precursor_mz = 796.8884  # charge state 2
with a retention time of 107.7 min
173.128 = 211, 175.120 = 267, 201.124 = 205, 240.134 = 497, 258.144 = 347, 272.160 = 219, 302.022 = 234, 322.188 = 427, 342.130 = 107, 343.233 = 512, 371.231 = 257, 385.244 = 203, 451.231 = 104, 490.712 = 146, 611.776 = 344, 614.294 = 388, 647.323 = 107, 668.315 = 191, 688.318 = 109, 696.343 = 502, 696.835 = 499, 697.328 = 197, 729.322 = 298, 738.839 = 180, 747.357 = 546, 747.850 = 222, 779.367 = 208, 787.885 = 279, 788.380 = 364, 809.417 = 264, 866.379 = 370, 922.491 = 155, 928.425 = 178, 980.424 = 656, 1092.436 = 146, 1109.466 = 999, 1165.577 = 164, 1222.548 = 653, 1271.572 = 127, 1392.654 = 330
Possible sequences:
#1 VTGLIENHDYEFR (prob. 99%)
Calculated mass: 1591.7631 Da | Error: -0.5 ppm | Share of listed intensity explained: 80% | Bonds covered: 12 of 12 | Precursor neutral mass: 1591.762 Da | Order taken from the database: none
Annotation:
mz,ion
175.120,y1
322.188,y2
451.231,y3
614.294,y4
729.322,y5
866.379,y6
980.424,y7
490.712,y7++
1109.466,y8
1222.548,y9
611.776,y9++
668.315,y10++
1392.654,y11
696.835,y11++
747.357,y12++
201.124,b2
258.144,b3
371.231,b4
1092.436,y8-NH3
688.318,y11-NH3++
738.839,y12-NH3++
240.134,b3-H2O
173.128,a2
343.233,a4
787.885,prec-H2O++
788.380,prec-NH3++
272.160,internal TGL
385.244,internal TGLI

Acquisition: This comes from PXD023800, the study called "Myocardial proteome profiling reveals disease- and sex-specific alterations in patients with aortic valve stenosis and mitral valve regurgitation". Organism(s): Homo sapiens. Sample conditions: run type: pooled QC; method: Q Exactive HF-X, label-free data-dependent acquisition, unfractionated. The protein sample was treated with trypsin for digestion. Fragmentation type: HCD.